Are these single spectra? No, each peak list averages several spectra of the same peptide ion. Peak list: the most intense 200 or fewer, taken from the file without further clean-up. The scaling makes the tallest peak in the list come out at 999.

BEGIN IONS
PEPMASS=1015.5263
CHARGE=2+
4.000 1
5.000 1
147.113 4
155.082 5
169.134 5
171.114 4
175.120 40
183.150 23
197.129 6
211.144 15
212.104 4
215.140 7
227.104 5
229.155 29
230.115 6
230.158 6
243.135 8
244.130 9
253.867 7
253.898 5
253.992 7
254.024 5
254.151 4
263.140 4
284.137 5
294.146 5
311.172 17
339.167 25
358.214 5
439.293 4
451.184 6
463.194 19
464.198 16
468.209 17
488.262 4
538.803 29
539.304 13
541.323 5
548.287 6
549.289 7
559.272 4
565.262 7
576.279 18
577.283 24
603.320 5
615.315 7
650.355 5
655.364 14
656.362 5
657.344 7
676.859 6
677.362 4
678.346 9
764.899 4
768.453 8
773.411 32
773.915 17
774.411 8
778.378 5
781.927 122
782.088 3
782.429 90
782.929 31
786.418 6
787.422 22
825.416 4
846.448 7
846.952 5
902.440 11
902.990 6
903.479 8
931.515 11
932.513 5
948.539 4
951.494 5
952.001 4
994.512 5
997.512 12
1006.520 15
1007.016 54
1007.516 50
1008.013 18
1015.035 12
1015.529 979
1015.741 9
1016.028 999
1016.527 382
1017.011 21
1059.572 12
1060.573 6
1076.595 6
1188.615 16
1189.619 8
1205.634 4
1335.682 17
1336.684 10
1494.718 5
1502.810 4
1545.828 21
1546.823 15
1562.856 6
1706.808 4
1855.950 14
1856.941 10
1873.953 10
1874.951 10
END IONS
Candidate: Q[Gln->pyro-Glu]NLEPLFEQYINNLRR - near certain, 99%
PTMs: cyclisation to pyroglutamate on Q1 | Elemental formula: C91H140N26O27 | Monoisotopic mass: 2029.0381 Da | Share of listed intensity explained: 90% | Backbone bonds with an ion: 9 of 15
Assignments: 175.120 = y1; 183.150 = internal PL-CO; 211.144 = internal PL; 215.140 = internal LE-CO; 227.104 = internal EP; 243.135 = internal LE; 311.172 = a3; 339.167 = b3; 358.214 = internal PLF; 451.184 = b4-NH3; 468.209 = b4; 538.803 = y8++; 539.304 = y8++ M+1; 541.323 = y4-NH3; 565.262 = b5; 603.320 = y9++; 615.315 = internal PLFEQ; 650.355 = a6; 655.364 = y5-NH3; 656.362 = y5-NH3 M+1; 676.859 = y10++; 677.362 = y10++ M+1; 678.346 = b6; 768.453 = y6-NH3; 773.411 = y12-NH3++; 773.915 = y12-NH3++ M+1; 774.411 = y12-NH3++ M+2; 778.378 = internal PLFEQY; 781.927 = y12++; 782.429 = y12++ M+1; 782.929 = y12++ M+2; 825.416 = b7; 846.448 = y13++; 846.952 = y13++ M+1; 902.990 = y14++; 903.479 = y14++ M+1; 931.515 = y7-NH3; 932.513 = y7-NH3 M+1; 948.539 = y7; 951.494 = y15-NH3++; 952.001 = y15-NH3++ M+1; 1006.520 = p-H2O++; 1007.016 = p-NH3++; 1007.516 = p-NH3++ M+1; 1008.013 = p-NH3++ M+2; 1015.529 = p++; 1016.028 = p++ M+1; 1016.527 = p++ M+2; 1059.572 = y8-NH3; 1060.573 = y8-NH3 M+1; 1076.595 = y8; 1188.615 = y9-NH3; 1189.619 = y9-NH3 M+1; 1205.634 = y9; 1335.682 = y10-NH3; 1336.684 = y10-NH3 M+1; 1545.828 = y12-NH3; 1546.823 = y12-NH3 M+1; 1562.856 = y12; 1855.950 = b15; 1856.941 = b15 M+1

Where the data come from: The sample derives from Escherichia coli. The fragments were produced by HCD.